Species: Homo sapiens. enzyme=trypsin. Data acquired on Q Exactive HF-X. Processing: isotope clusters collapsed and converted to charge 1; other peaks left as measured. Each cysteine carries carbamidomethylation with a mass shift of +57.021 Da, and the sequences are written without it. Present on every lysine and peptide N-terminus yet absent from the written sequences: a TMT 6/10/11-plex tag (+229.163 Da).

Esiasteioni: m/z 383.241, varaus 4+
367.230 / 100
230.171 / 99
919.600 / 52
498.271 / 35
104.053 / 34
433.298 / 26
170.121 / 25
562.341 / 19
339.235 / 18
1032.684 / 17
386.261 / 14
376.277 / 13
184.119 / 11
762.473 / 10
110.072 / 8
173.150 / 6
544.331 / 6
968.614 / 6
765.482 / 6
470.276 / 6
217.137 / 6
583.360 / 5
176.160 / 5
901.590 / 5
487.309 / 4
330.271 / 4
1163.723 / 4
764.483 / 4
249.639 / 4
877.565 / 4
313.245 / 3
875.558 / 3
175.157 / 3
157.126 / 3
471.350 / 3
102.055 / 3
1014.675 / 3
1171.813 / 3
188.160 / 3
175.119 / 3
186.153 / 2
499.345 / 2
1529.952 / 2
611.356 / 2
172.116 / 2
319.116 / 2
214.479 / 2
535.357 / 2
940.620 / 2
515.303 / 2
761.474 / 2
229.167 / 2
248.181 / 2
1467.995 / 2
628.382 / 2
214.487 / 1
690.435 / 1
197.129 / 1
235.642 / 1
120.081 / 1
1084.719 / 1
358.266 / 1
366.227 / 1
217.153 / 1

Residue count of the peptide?
Its length is 7 residues.

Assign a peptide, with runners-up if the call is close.
HMLKEGK
Assignment confidence: 99%

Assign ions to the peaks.
imm E (102.06), imm M (104.05), imm H (110.07), b1^2+ (184.12), y2^2+ (217.15), tag ion (230.17), b2^2+ (249.64), a1 (339.24), y1-18 (358.27), b1 (367.23), y1 (376.28), y2 (433.30), a2 (470.28), internal LK (471.35), internal KE (487.31), b2 (498.27), y3-18 (544.33), y3 (562.34), a3 (583.36), b3 (611.36), parent^2+ (765.48), y4-18 (901.59), y4 (919.60), a4 (940.62), b4 (968.61), y5-18 (1014.68), y5 (1032.68), y6 (1163.72), parent (1529.95)

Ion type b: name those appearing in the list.
b1, b2, b3 and b4.

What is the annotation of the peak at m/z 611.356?
The ion at m/z 611.356 is b3, corresponding to the first 3 residues (HML), charge 1+.

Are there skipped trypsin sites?
Missed sites: 1, after K4.

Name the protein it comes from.
Choline-phosphate cytidylyltransferase A (PCYT1A, P49585), residues 301 to 307.